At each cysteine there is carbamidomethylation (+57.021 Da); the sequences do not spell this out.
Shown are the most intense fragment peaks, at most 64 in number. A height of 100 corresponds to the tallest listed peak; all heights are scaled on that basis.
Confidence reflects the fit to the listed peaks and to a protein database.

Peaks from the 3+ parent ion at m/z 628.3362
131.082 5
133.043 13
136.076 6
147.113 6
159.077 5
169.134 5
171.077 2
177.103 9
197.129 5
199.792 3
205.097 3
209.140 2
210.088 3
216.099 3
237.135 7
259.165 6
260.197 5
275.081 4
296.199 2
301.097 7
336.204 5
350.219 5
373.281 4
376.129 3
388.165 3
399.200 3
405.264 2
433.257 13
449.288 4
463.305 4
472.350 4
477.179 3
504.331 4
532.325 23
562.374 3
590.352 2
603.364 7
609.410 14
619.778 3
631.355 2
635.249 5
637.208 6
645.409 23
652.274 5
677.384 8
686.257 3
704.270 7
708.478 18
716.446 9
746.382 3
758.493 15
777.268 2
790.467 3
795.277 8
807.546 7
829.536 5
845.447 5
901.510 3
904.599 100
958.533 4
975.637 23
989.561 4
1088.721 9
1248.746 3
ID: ASCTTNCLAPVVHVILK - about even; ASCTTNCLAPVVHVLLK - about even
Mass alone cannot separate the I and L versions.
Assigned peaks, assuming the first:
- 131.082: a2
- 133.043: immonium C(cam)
- 147.113: y1
- 159.077: b2
- 169.134: internal PV-CO
- 197.129: internal PV
- 209.140: internal VH-CO
- 216.099: internal TN
- 237.135: internal VH
- 260.197: y2
- 275.081: internal NC
- 296.199: internal PVV
- 301.097: b3-H2O
- 336.204: internal VVH
- 350.219: internal HVI
- 373.281: y3
- 376.129: internal TNC
- 388.165: internal NCL
- 433.257: internal PVVH
- 449.288: internal VHVI
- 463.305: internal HVIL
- 472.350: y4
- 477.179: internal CTTN
- 532.325: internal PVVHV
- 609.410: y5
- 635.249: b6
- 645.409: internal PVVHVI
- 708.478: y6
- 777.268: b7-H2O
- 795.277: b7
- 807.546: y7
- 904.599: y8
- 975.637: y9
- 1088.721: y10
- 1248.746: y11

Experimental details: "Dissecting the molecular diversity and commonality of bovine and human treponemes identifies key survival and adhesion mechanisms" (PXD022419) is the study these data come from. The sample: organism: Treponema phagedenis; material: cell pellet. Cleaved with trypsin. The instrument in this experiment was Q Exactive.